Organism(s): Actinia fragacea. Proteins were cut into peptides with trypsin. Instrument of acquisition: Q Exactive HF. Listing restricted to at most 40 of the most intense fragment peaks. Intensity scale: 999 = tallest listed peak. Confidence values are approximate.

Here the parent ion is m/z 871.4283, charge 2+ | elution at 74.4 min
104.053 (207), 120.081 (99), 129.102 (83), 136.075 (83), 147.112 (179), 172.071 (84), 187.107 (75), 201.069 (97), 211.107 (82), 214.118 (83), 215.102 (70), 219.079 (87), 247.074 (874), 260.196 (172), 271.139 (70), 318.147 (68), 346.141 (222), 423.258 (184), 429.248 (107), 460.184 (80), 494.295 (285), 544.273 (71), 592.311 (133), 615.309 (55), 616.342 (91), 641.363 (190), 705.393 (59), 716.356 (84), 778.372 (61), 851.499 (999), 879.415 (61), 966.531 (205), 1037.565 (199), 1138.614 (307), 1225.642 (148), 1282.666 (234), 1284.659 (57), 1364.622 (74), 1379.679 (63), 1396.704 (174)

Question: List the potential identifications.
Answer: MDVNGSTADPLFAYLK 99%

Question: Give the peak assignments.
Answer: 851.499: y7; 247.074: b2; 1138.614: y10; 494.295: y4; 1282.666: y12; 346.141: b3; 104.053: immonium M; 966.531: y8; 1037.565: y9; 641.363: y5; 423.258: y3; 147.112: y1; 1396.704: y13; 260.196: y2; 1225.642: y11; 592.311: internal-PLFAY; 429.248: internal-PLFA; 120.081: immonium F; 219.079: a2; 172.071: internal-NG; 129.102: y1-H2O; 136.075: immonium Y; 214.118: internal-VN; 460.184: b4; 187.107: internal-DV-CO; 215.102: internal-DV; 271.139: internal-VNG; 318.147: a3; 1379.679: y13-NH3; 705.393: internal-PLFAYL